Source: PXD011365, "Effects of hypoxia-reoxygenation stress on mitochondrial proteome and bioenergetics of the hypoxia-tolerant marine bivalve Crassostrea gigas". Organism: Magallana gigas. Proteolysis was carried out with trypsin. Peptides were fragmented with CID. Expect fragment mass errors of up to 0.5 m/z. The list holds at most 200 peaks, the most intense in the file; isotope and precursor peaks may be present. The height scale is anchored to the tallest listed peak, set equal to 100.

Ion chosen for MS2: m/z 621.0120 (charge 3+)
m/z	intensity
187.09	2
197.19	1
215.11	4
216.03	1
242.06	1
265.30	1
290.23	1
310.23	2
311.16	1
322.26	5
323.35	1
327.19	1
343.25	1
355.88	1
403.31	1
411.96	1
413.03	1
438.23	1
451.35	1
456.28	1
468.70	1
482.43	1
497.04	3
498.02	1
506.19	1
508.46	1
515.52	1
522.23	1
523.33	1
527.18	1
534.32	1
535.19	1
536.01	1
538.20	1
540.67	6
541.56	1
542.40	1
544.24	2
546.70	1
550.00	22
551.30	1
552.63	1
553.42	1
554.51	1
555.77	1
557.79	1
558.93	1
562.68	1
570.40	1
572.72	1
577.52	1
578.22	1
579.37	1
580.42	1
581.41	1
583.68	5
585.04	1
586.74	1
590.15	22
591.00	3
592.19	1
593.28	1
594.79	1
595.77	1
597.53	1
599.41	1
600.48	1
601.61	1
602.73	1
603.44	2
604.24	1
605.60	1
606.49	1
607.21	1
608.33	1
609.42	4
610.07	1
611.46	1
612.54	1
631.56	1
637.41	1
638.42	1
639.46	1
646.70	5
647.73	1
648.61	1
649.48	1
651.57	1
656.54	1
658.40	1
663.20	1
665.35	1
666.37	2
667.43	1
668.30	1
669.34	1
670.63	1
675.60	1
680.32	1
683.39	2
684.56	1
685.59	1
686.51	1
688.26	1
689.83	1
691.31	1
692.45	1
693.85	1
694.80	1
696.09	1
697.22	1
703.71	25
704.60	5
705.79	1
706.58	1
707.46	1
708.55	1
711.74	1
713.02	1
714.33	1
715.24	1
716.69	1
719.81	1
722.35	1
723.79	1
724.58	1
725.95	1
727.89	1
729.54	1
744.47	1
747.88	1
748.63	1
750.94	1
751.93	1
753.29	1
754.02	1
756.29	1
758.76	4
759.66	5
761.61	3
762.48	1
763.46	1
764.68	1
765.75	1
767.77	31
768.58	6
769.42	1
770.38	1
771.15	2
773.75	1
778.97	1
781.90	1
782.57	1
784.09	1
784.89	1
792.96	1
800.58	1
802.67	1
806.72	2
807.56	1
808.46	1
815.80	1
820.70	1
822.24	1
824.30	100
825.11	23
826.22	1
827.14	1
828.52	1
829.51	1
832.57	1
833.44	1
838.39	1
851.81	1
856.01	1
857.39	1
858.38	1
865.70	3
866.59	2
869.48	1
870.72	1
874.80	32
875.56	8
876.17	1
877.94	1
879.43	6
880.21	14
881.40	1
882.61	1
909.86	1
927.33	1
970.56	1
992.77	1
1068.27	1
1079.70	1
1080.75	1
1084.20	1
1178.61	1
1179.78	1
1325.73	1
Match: ITLQNIVSGIQDKEFR, 99%
Monoisotopic mass: 1860.0105 Da; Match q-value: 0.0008
Peak labels: y2 = 322.26, y8^2 = 497.04, y9^2 = 540.67, y10^2 = 590.15, y11^2 = 646.70, y12^2 = 703.71, y13^2 = 767.77, y14^2 = 824.30, y14^3 = 550.00, y15^2 = 874.80, b2 = 215.11, y15-H2O^2 = 865.70, b14-H2O^2 = 761.61